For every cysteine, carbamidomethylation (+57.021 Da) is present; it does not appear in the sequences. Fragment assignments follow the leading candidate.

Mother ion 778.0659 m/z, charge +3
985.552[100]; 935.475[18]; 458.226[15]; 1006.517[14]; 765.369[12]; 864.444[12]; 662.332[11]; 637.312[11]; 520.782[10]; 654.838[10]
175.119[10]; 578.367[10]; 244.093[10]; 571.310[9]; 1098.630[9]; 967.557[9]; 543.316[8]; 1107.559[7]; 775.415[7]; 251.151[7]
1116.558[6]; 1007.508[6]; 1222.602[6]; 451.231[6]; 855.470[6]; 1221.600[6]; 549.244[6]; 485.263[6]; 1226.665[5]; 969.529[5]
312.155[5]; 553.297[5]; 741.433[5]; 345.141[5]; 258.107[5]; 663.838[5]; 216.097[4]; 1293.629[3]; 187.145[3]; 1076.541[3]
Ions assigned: 175.12 [y1 +R] | 451.23 [y3 +FE] | 637.31 [y4 +W] | 765.37 [y5 +Q] | 864.44 [y6 +V] | 935.48 [y7 +A] | 1006.52 [y8 +A] | 1107.56 [y9 +T] | 1221.60 [y10 +N] | 251.15 [b2 +HL] | 578.37 [b5 +ITL] | 741.43 [b6 +Y] | 855.47 [b7 +N] | 485.26 [b8²⁺ +N] | 520.78 [b9²⁺ +A] | 654.84 [b12-H2O²⁺] | 775.42 [b15-H2O²⁺] | 216.10 [internal-NT] | 1222.60 [y10 iso1]
Best match: HLITLYNNAANTAAVQWFER - 99%
Theoretical neutral mass: 2331.1760 Da
Cleavages seen: 15 of 19
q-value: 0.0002

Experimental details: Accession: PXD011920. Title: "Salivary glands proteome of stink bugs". Recorded for this sample: material: salivary glands (mature females); extract: soluble protein, trypsin digest. Enzyme: trypsin. The instrument was Q Exactive Plus.